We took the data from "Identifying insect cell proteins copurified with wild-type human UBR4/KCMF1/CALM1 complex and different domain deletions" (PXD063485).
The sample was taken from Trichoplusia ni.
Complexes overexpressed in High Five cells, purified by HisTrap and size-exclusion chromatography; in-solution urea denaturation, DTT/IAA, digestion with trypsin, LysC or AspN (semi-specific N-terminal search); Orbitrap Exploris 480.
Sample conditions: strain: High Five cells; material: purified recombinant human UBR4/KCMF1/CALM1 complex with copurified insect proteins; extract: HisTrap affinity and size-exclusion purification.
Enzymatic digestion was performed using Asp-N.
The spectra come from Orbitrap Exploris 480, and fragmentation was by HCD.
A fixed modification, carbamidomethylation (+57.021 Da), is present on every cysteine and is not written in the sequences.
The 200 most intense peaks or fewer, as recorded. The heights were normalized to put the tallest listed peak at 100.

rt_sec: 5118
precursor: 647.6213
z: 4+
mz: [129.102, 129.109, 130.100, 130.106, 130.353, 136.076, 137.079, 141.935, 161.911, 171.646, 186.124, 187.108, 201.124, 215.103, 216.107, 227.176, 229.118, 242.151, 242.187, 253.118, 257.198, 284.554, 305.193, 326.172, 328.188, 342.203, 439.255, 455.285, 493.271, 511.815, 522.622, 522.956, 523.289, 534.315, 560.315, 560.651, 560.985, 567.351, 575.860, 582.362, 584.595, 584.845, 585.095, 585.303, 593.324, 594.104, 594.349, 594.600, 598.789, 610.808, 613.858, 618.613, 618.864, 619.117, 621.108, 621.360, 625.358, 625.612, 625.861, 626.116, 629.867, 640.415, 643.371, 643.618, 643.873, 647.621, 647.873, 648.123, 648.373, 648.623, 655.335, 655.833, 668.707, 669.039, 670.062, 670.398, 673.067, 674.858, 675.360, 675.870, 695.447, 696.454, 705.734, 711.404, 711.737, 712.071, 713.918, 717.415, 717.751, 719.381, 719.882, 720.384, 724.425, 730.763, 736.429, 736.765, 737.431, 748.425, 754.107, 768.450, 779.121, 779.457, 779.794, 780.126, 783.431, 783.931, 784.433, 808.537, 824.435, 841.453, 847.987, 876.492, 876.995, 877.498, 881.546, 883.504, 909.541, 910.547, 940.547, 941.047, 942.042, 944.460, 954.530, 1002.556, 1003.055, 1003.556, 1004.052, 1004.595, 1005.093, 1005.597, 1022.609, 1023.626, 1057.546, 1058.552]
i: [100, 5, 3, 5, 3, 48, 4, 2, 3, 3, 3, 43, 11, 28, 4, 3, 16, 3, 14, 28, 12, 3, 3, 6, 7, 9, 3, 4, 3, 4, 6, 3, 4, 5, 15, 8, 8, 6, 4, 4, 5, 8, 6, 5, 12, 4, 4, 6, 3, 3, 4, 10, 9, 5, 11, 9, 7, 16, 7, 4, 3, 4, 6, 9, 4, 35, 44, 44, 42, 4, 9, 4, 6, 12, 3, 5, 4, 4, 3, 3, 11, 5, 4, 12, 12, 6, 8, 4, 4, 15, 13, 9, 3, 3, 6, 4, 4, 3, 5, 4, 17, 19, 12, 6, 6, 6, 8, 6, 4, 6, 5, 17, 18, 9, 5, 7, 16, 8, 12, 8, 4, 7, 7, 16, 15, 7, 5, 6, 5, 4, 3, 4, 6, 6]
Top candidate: DVIKKPLDIKKIMNRIEDGKYA
Confidence in the match: 99%
Mods: none
Error: -0.2 ppm
Intensity explained: 58%
Cleavages seen: 13 of 21
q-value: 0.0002
Species: Trichoplusia ni
Measured neutral mass: 2586.456 Da
Stretches of unproven order: P6-D8, M13-D18, Y21-A22
Peaks accounted for:
- 253.118: y2
- 598.789: y10^2
- 655.335: y11^2
- 719.381: y12^2
- 783.431: y13^2
- 522.622: y13^3
- 560.315: y14^3
- 1002.556: y17^2
- 668.707: y17^3
- 711.404: y18^3
- 754.107: y19^3
- 618.864: y21^4
- 215.103: b2
- 328.188: b3
- 909.541: b8
- 1022.609: b9
- 511.815: b9^2
- 575.860: b10^2
- 717.415: b18^3
- 736.429: b19^3
- 779.121: b20^3
- 439.255: b4-NH3
- 567.351: b5-NH3
- 187.108: a2
- 881.546: a8
- 643.371: parent-NH3^4
- 647.621: parent^4
- 326.172: internal PLD
- 342.203: internal LDI
- 695.447: internal PLDIKK
- 136.076: imm(Y)
- 137.079: imm(Y) iso1
- 216.107: b2 iso1
- 522.956: y13^3 iso1
- 523.289: y13^3 iso2
- 560.651: y14^3 iso1
- 560.985: y14^3 iso2
- 619.117: y21^4 iso1
- 643.618: parent-NH3^4 iso1
- 643.873: parent-NH3^4 iso2
- 647.873: parent^4 iso1
- 648.123: parent^4 iso2
- 648.373: parent^4 iso3
- 655.833: y11^2 iso1
- 669.039: y17^3 iso1
- 696.454: internal PLDIKK iso1
- 711.737: y18^3 iso1
- 712.071: y18^3 iso2
- 717.751: b18^3 iso1
- 719.882: y12^2 iso1
- 720.384: y12^2 iso2
- 736.765: b19^3 iso1
- 779.457: b20^3 iso1
- 779.794: b20^3 iso2
- 780.126: b20^3 iso3
- 783.931: y13^2 iso1
- 784.433: y13^2 iso2
- 910.547: b8 iso1
- 1003.055: y17^2 iso1
- 1003.556: y17^2 iso2
- 1004.052: y17^2 iso3